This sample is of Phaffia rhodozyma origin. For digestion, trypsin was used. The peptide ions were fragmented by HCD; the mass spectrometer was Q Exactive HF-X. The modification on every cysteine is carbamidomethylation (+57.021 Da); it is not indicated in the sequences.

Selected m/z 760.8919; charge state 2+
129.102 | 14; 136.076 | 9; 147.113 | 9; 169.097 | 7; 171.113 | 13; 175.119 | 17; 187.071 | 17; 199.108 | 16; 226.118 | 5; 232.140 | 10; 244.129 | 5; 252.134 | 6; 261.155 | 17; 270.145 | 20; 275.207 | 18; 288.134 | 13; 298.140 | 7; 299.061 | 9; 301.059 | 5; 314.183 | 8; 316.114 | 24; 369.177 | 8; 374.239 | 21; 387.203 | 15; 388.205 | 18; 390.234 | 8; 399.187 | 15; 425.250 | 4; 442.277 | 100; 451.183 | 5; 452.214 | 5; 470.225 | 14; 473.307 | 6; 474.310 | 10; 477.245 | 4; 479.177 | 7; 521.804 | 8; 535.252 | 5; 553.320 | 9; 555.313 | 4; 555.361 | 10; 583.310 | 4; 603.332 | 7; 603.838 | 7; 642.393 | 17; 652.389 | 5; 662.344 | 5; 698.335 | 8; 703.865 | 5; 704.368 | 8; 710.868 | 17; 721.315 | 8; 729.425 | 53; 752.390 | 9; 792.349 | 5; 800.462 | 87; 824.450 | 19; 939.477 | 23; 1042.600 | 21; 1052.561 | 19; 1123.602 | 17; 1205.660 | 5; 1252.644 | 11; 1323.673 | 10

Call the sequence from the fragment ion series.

The precursor ion at m/z 760.8919 carries charge 2+, so its neutral mass is 1519.769 Da.

y ions read from the C-terminal end; the starting point is water plus a proton (19.018):
y1 175.119: +156.101 = R
y2 232.140: +57.021 = G
y4 442.277: +210.137 = a gap, perhaps L/I + P
y5 555.361: +113.084 = L/I
y6 642.393: +87.032 = S
y7 729.425: +87.032 = S
y8 800.462: +71.037 = A
y 1042.600: +242.138 = a gap, perhaps E + L/I, or K + N
y 1205.660: +163.060 = Y
Interval from the last y ion to the full peptide (MH+): 315.12 = a gap, perhaps E + W

From the N-terminus, the b series, with one proton (1.007) as its origin:
b 187.071: +186.064 = a gap, perhaps W, or A + D, or E + G
b 316.114: +129.043 = E
b 479.177: +163.063 = Y
b 721.315: +242.138 = a gap, perhaps E + L/I, or K + N
b 792.349: +71.034 = A

Combined: [gap 186.064]EY[gap 242.138]ASSL[gap 210.137]GR. These steps give only the mass of each gap. Mass does not tell L from I, so L stands for either.

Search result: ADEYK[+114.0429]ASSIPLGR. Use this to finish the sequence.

The gap of 186.064 is AD, calculated 186.064.
The gap of 242.138 is K[+114.0429], calculated 242.138.
The gap of 210.137 is PL, calculated 210.137.
The peptide's calculated mass is 1519.763 Da.

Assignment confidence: firm
Interpreted peaks:
  136.076 immonium Y
  171.113 LG internal
  175.119 y1
  187.071 b2
  232.140 y2
  314.183 K[+114.0429]A internal
  316.114 b3
  425.250 y4-17
  442.277 y4
  451.183 a4
  477.245 YK[+114.0429]A internal
  479.177 b4
  521.804 y9^2+
  535.252 EYK[+114.0429] internal
  555.361 y5
  603.332 y10^2+
  603.838 y10^2+ M+1
  642.393 y6
  721.315 b5
  729.425 y7
  792.349 b6
  800.462 y8
  1042.600 y9
  1205.660 y10